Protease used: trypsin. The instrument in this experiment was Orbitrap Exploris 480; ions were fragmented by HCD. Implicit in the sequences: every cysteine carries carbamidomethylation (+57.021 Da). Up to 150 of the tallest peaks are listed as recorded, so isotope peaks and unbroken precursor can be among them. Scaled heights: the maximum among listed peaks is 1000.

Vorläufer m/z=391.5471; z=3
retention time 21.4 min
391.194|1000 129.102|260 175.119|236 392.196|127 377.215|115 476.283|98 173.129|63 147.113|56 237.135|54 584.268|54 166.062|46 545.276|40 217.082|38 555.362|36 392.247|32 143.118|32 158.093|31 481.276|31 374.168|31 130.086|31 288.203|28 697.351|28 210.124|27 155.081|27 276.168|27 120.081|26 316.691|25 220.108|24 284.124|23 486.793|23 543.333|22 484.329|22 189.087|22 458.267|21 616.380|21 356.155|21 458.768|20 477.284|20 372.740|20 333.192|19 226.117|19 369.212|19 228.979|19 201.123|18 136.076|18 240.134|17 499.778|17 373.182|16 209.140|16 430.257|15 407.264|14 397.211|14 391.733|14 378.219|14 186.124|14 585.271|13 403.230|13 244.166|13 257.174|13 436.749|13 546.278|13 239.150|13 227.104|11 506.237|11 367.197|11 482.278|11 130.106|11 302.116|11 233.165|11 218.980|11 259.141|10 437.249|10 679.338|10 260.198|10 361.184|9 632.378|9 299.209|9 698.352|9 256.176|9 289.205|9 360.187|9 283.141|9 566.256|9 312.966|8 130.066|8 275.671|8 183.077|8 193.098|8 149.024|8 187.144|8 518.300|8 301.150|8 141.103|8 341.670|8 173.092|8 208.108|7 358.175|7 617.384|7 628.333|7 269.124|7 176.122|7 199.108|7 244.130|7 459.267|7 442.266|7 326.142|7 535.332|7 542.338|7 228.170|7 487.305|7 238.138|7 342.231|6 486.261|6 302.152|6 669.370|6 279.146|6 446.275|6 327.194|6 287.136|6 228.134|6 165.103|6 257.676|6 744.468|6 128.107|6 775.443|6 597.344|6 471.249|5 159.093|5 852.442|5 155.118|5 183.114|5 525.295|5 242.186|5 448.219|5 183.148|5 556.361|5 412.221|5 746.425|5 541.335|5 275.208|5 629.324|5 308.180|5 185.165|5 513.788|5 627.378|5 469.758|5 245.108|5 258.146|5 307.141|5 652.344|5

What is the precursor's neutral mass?
Taking the proton mass 1.00728 off the m/z and then multiplying by 3 gives 1171.619 Da.

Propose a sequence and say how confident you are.
1. DGKPEGIVTTR	98%

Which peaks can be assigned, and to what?
158.093 → y1-NH3
175.119 → y1
176.122 → y1 13C
259.141 → y2-NH3
276.168 → y2
283.141 → b3-H2O
284.124 → b3-NH3
301.150 → b3
360.187 → y3-NH3
377.215 → y3
378.219 → y3 13C
397.211 → internal PEGI
412.221 → internal GKPE
436.749 → y8(2+)
437.249 → y8(2+) 13C
476.283 → y4
477.284 → y4 13C
566.256 → b6-H2O
584.268 → b6
585.271 → b6 13C
679.338 → b7-H2O
697.351 → b7
698.352 → b7 13C

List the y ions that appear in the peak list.
y1, y2, y3, y4 and y8.

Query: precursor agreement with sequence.
Theoretical m/z = 391.5472, thus error = -0.2 ppm.